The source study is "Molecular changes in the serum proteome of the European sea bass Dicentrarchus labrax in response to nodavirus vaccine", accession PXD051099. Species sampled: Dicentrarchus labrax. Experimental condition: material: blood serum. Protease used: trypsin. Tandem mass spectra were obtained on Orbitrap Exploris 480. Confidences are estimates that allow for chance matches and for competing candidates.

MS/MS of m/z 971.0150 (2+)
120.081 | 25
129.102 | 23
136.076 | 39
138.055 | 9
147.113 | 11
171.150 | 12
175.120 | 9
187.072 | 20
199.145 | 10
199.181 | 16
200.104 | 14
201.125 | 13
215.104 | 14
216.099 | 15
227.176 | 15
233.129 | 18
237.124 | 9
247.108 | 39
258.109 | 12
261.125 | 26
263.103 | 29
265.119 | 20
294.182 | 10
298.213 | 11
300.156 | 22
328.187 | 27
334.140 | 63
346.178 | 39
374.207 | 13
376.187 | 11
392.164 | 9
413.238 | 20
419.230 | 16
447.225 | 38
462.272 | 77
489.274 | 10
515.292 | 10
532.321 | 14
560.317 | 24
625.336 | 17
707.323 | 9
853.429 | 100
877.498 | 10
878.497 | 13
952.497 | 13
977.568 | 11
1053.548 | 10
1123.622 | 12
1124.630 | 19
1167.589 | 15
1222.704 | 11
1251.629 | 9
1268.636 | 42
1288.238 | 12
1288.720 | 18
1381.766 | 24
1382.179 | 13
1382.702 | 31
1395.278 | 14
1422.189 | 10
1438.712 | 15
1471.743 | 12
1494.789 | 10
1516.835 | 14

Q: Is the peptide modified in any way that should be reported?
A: No, nothing to report.

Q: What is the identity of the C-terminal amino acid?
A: Lysine (K)

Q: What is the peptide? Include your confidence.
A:
1) FDALLITNTVPMYPAFK | 0.99

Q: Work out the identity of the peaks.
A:
* 853.429 = y_7
* 462.272 = y_4
* 334.140 = b_3
* 1268.636 = y_11
* 136.076 = Imm-Y
* 447.225 = b_4
* 263.103 = b_2
* 261.125 = int YP
* 120.081 = Imm-F
* 129.102 = y_1-H2O
* 300.156 = int DAL
* 413.238 = int DALL
* 187.072 = int DA
* 233.129 = int YP-CO
* 625.336 = y_5
* 419.230 = a_4
* 199.181 = int LL-CO
* 216.099 = int TN
* 1167.589 = y_10
* 227.176 = int LL
* 952.497 = y_8
* 201.125 = int TV
* 298.213 = int ALL
* 147.113 = y_1
* 294.182 = y_2
* 1053.548 = y_9
* 392.164 = int PMY
* 707.323 = int PMYPAF

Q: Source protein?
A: SMB domain-containing protein (A0A8C4NZ37), residues 772 to 788; number of other genes with the same peptide: 8.

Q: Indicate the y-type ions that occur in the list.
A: y1, y2, y4, y5, y7, y8, y9, y10 and y11.